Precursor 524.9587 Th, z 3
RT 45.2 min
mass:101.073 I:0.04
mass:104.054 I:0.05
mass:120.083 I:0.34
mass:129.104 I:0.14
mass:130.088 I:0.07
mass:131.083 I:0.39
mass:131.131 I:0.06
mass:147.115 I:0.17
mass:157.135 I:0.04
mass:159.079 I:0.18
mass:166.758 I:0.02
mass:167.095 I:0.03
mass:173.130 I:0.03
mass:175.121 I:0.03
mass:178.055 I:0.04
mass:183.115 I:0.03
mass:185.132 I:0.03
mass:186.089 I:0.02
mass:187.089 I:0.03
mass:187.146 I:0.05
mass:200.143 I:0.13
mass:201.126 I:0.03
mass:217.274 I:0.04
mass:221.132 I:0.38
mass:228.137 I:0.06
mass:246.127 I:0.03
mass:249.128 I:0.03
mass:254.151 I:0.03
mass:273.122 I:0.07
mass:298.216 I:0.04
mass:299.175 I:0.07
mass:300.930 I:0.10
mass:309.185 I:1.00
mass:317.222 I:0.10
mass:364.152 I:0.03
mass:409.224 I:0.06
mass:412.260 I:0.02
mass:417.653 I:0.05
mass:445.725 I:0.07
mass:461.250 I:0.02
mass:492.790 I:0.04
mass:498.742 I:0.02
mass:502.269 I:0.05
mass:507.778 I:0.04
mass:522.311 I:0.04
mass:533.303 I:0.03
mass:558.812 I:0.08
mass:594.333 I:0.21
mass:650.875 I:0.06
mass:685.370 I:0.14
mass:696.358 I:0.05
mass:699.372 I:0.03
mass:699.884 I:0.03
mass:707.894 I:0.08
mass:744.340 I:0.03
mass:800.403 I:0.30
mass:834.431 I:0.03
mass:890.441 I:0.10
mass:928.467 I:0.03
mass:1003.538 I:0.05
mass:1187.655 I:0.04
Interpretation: SANIALIH[+57.0215]YTDGIK
Confidence in the match: 90%
Modified residues: carbamidomethylation on H8; Formula: C70H113N19O22; Calculated monoisotopic mass: 1571.8308 Da; Precursor mass error: +14.9 ppm; Share of listed intensity explained: 37%; Neutral mass: 1571.854 Da; Residues the ladder does not order: S1-A2, T10-D11, G12-I13
Annotated peaks: 129.104 is y1-H2O | 130.088 is y1-NH3 | 131.083 is a2 | 147.115 is y1 | 159.079 is b2 | 273.122 is b3 | 298.216 is int IAL | 299.175 is int ANI | 317.222 is y3 | 412.260 is int NIAL | 445.725 is y7 2+ | 502.269 is y8 2+ | 533.303 is y5 | 558.812 is y9 2+ | 594.333 is y10 2+ | 650.875 is y11 2+ | 696.358 is y6 | 699.372 is y12-NH3 2+ | 707.894 is y12 2+ | 890.441 is y7 | 1003.538 is y8 | 1187.655 is y10

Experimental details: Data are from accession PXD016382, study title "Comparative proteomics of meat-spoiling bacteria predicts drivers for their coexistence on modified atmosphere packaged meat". The sample: material: bacterial cells; medium: meat simulation medium; time: exponential growth phase. Protease: trypsin. Fragmentation by HCD; spectra measured on Q Exactive HF-X.